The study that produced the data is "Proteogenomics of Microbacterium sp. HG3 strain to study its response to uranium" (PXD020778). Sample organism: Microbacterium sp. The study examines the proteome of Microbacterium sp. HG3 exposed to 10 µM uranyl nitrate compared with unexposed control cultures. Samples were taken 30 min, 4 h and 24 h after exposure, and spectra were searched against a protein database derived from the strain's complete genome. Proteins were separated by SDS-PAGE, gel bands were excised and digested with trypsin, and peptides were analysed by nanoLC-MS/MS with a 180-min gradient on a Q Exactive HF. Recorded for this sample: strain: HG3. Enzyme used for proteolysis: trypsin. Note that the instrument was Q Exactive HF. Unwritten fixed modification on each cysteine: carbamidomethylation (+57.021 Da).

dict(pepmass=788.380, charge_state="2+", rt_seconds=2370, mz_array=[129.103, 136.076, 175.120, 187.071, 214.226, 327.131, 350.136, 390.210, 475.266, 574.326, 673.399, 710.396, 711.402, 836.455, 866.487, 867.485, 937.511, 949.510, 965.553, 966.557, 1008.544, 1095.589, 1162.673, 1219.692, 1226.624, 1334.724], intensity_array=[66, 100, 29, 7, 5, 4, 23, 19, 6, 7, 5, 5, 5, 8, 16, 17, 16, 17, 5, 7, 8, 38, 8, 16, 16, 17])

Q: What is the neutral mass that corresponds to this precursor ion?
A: With 1.00728 as the proton mass, (m/z − 1.00728) × 2 = 1574.745 Da.

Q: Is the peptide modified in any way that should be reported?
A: No modifications to list.

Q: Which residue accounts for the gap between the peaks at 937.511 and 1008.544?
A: The residue mass of alanine (A) is 71.037, which matches the gap of 71.033.

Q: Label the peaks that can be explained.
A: Imm-Y (136.076), y1+ (175.120), b2+ (187.071), b3+ (350.136), y4+ (475.266), y5+ (574.326), y6+ (673.399), y7+ (836.455), y8+ (937.511), y9+ (1008.544), y10+ (1095.589), y11+ (1226.624)

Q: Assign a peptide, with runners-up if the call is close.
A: DAYMSATYVVGKDR
Posterior probability: 99%
Other possibilities: none in contention

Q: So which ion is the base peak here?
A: m/z 136.076 is due to Imm-Y, that is, the immonium ion of tyrosine.

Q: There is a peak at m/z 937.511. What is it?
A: m/z 937.511, ion y8+, the last 8 residues (TYVVGKDR), charge 1+.

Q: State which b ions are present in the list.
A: b2 and b3.

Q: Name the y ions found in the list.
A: y1, y4, y5, y6, y7, y8, y9, y10 and y11.